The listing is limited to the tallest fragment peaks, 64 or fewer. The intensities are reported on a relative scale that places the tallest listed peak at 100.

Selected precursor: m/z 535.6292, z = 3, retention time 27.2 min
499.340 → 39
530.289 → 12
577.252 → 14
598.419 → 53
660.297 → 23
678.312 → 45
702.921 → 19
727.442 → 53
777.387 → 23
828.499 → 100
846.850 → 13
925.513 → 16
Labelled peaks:
mz,ion
499.340,y4
598.419,y5
727.442,y6
828.499,y7
577.252,b5
678.312,b6
777.387,b7
660.297,b6-H2O
Peptide candidates:
  KFDGETVTEVVRPK: 90%
Mods: none
Elemental formula: C71H117N19O23
Theoretical neutral mass: 1603.8570 Da
Cleavages seen: 6 of 13
Residues the ladder does not order: K1-E5, V11-K14

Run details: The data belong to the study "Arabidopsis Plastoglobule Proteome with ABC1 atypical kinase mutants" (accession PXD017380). The sample under study is from Arabidopsis thaliana. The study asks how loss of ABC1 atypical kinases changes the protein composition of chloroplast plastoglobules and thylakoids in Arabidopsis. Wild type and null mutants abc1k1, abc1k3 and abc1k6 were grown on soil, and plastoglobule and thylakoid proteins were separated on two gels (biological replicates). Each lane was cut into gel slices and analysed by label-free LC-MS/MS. Recorded for this sample: strain: Col-0; time: 2.5 weeks growth; medium: soil, 16 hour photoperiod. The protease used was trypsin. Spectra were acquired on Q Exactive.